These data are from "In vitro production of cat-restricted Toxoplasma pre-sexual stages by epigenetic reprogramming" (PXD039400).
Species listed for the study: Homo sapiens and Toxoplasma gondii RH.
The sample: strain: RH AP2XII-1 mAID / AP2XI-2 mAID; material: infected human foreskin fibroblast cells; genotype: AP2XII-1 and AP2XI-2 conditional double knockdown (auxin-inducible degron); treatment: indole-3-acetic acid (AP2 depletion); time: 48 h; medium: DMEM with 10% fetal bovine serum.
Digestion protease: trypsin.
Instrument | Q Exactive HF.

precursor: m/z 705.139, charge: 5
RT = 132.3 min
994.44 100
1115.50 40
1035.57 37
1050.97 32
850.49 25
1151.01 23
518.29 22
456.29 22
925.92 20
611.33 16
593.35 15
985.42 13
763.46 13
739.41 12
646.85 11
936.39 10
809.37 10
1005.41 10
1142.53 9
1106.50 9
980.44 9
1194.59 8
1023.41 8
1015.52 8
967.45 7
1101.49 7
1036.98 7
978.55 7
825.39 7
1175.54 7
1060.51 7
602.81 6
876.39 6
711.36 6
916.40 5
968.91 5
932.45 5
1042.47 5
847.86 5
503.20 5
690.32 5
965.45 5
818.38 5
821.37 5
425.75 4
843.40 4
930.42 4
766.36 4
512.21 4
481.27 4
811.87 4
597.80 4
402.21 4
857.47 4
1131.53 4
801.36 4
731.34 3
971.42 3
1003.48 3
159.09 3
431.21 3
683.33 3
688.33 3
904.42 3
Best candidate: VGHHSTSDDSFQYRPSGELEAWGQSGIHPIAR, highly likely, 90%
PTMs: none
Chemical formula: C153H225N47O50
Intensity explained: 70%
Cleavages seen: 15 of 31
Precursor neutral mass: 3520.659 Da
Order taken from the database: V1-H4, S5-D8, F11-R14, P15-E18, G26-I27, P29-R32
Interpreted peaks:
  159.09 Imm-W
  425.75 y8²⁺
  431.21 b4
  456.29 y4
  481.27 y9-NH3²⁺
  503.20 b10-H2O²⁺
  512.21 b10²⁺
  518.29 y10²⁺
  593.35 y5
  602.81 y11-NH3²⁺
  611.33 y11²⁺
  646.85 y12²⁺
  688.33 b7-H2O
  711.36 y13²⁺
  763.46 y7
  809.37 b14²⁺
  821.37 b8
  850.49 y8
  936.39 b9
  978.55 y9
  985.42 b18-H2O²⁺
  994.44 b18²⁺
  1005.41 b10-H2O
  1023.41 b10
  1035.57 y10
  1042.47 b19-NH3²⁺
  1050.97 b19²⁺
  1106.50 b20-H2O²⁺
  1115.50 b20²⁺
  1151.01 b21²⁺